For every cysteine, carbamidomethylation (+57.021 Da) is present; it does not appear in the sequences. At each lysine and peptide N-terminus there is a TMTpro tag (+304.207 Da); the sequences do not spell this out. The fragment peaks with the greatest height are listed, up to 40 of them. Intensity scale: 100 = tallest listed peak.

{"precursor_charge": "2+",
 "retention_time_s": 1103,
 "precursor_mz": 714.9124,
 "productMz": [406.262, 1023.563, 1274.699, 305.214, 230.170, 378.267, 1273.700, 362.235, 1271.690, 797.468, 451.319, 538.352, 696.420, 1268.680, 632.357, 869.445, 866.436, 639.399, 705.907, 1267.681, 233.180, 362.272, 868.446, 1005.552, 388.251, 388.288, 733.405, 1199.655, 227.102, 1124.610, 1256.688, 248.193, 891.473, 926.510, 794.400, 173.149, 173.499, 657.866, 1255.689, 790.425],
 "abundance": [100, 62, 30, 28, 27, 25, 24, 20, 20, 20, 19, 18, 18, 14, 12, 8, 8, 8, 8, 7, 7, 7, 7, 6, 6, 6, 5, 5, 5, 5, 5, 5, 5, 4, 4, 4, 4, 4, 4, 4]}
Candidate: TPETGTSK (99%)
Chemical formula: C49[13C]14H107N11[15N]4O21; Theoretical neutral mass: 1427.8117 Da; Precursor mass error: -1.0 ppm; Backbone bonds with an ion: 7 of 7; Taxon: Rattus norvegicus; Observed mass: 1427.810 Da; Residues whose order the peaks leave open: none
Peak identities: 227.102: internal PE, 305.214: cleaved tag, 378.267: a1, 406.262: b1, 451.319: y1, 538.352: y2, 632.357: b3, 639.399: y3, 696.420: y4, 705.907: precursor-H2O++, 733.405: b4, 790.425: b5, 797.468: y5, 891.473: b6, 926.510: y6, 1005.552: y7-H2O, 1023.563: y7

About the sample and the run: Source organism: Rattus norvegicus. Sample details: material: whole brain. Proteolysis was carried out with trypsin. The mass spectrometer used was Orbitrap Fusion, with HCD as the fragmentation method.